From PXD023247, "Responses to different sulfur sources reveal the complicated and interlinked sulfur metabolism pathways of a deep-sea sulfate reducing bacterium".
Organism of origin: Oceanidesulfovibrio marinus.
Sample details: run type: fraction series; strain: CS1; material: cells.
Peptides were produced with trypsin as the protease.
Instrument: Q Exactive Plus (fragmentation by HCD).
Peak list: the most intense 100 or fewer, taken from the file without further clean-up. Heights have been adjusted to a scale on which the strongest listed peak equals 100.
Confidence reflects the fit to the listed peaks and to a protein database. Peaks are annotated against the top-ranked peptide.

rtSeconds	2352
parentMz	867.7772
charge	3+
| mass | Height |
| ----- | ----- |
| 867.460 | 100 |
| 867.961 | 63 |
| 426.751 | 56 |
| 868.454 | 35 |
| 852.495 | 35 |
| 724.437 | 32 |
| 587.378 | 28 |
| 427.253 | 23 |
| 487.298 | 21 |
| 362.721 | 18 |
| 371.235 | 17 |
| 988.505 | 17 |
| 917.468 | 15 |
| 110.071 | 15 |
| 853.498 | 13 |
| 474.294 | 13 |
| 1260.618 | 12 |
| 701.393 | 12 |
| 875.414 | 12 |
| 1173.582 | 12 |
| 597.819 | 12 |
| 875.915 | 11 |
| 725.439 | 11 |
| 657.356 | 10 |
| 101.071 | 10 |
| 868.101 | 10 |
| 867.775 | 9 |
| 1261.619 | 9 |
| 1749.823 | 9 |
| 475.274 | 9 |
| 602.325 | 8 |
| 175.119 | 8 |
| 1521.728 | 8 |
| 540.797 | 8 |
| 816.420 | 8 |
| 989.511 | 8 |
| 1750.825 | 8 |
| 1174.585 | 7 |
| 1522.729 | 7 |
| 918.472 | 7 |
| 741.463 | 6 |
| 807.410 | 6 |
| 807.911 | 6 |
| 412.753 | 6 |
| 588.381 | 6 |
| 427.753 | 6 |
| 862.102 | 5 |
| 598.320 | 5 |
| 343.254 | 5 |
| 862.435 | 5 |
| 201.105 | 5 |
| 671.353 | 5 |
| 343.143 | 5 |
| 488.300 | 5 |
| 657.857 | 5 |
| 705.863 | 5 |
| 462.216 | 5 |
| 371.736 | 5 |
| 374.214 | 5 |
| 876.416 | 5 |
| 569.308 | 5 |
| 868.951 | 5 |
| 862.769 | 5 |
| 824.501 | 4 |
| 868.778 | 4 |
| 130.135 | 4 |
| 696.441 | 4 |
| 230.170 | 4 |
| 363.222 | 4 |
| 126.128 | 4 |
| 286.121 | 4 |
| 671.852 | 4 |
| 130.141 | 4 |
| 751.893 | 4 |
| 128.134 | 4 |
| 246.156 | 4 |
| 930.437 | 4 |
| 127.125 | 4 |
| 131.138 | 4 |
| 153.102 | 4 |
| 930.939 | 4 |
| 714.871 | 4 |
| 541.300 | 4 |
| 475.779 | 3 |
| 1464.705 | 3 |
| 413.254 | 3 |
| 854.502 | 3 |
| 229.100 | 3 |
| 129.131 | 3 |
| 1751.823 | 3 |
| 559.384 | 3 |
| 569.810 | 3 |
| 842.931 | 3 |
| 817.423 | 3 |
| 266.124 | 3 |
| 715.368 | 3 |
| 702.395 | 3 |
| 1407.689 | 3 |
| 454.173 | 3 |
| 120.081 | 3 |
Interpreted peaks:
| m/z | ion |
|---|---|
| 101.07 | imm(Q) |
| 110.07 | imm(H) |
| 120.08 | imm(F) |
| 126.13 | tag reporter |
| 127.13 | tag reporter |
| 128.13 | tag reporter |
| 129.13 | tag reporter |
| 130.14 | tag reporter |
| 130.14 | tag reporter |
| 131.14 | tag reporter |
| 175.12 | y1 |
| 201.11 | PM-CO internal |
| 229.10 | PM internal |
| 230.17 | cleaved tag |
| 246.16 | y2 |
| 266.12 | HQ internal |
| 286.12 | PMG internal |
| 343.14 | PMGG internal |
| 343.25 | b1 |
| 362.72 | b4++ |
| 363.22 | b4++ M+1 |
| 374.21 | y3 |
| 426.75 | b5++ |
| 427.25 | b5++ M+1 |
| 427.75 | b5++ M+2 |
| 474.29 | b2 |
| 475.27 | b6++ |
| 475.78 | b6++ M+1 |
| 487.30 | y4 |
| 488.30 | y4 M+1 |
| 540.80 | b7++ |
| 541.30 | b7++ M+1 |
| 559.38 | a3 |
| 569.31 | b8++ |
| 569.81 | b8++ M+1 |
| 587.38 | b3 |
| 588.38 | b3 M+1 |
| 597.82 | b9++ |
| 598.32 | b9++ M+1 |
| 602.33 | y5 |
| 671.35 | b10++ |
| 671.85 | b10++ M+1 |
| 696.44 | a4 |
| 701.39 | y6 |
| 702.40 | y6 M+1 |
| 705.86 | b11-H2O++ |
| 714.87 | b11++ |
| 715.37 | b11++ M+1 |
| 724.44 | b4 |
| 725.44 | b4 M+1 |
| 807.41 | b13++ |
| 807.91 | b13++ M+1 |
| 816.42 | y7 |
| 817.42 | y7 M+1 |
| 824.50 | a5 |
| 842.93 | b14++ |
| 852.50 | b5 |
| 853.50 | b5 M+1 |
| 854.50 | b5 M+2 |
| 862.10 | precursor-NH3+++ |
| 862.44 | precursor-NH3+++ M+1 |
| 862.77 | precursor-NH3+++ M+2 |
| 867.78 | precursor+++ |
| 875.41 | y17++ |
| 875.92 | y17++ M+1 |
| 876.42 | y17++ M+2 |
| 917.47 | y8 |
| 918.47 | y8 M+1 |
| 930.44 | y18-H2O++ |
| 930.94 | y18-H2O++ M+1 |
| 988.51 | y9 |
| 989.51 | y9 M+1 |
| 1173.58 | y11 |
| 1174.59 | y11 M+1 |
| 1260.62 | y12 |
| 1261.62 | y12 M+1 |
| 1407.69 | y13 |
| 1464.71 | y14 |
| 1521.73 | y15 |
| 1522.73 | y15 M+1 |
| 1749.82 | y17 |
| 1750.83 | y17 M+1 |
| 1751.82 | y17 M+2 |
Match: [TMT6plex]-IMIHQPMGGFSGQATDVDIQAR
Match confidence: secure, 99%
Mods: a TMT 6/10/11-plex tag on the N-terminus; Formula: C109[13C]4H182N31[15N]O34S2; Calculated monoisotopic mass: 2600.3042 Da; Mass error: +2.1 ppm; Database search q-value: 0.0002; Source protein: ATP-dependent Clp protease proteolytic subunit (clpP, A0A6P1ZFE2); Protein positions: 122-143; Residues the ladder does not order: G12-Q13